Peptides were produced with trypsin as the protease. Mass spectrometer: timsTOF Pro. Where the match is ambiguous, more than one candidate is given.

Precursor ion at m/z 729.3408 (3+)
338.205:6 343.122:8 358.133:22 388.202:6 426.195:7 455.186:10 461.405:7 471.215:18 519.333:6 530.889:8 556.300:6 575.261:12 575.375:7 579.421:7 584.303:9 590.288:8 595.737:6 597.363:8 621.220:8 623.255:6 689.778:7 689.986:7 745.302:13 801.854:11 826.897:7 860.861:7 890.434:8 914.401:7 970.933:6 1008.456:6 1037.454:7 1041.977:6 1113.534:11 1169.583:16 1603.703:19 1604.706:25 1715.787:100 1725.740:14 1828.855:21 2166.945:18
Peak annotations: {"y10²⁺": 595.737, "y13²⁺": 745.302, "y14²⁺": 801.854, "y15": 1715.787, "y16": 1828.855, "b3": 358.133, "b4": 471.215, "b5": 584.303, "b17²⁺": 970.933}
Top hit: DNQIILIDAAC(+57.02)C(+57.02)M(+15.99)HDGPVK (fairly confident, 90%)
Modified residues: carbamidomethylation on C11, carbamidomethylation on C12 and oxidation on M13; Chemical formula: C90H148N26O31S3; Monoisotopic mass: 2184.9966 Da; Intensity explained: 42%; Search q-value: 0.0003; Precursor neutral mass: 2185.001 Da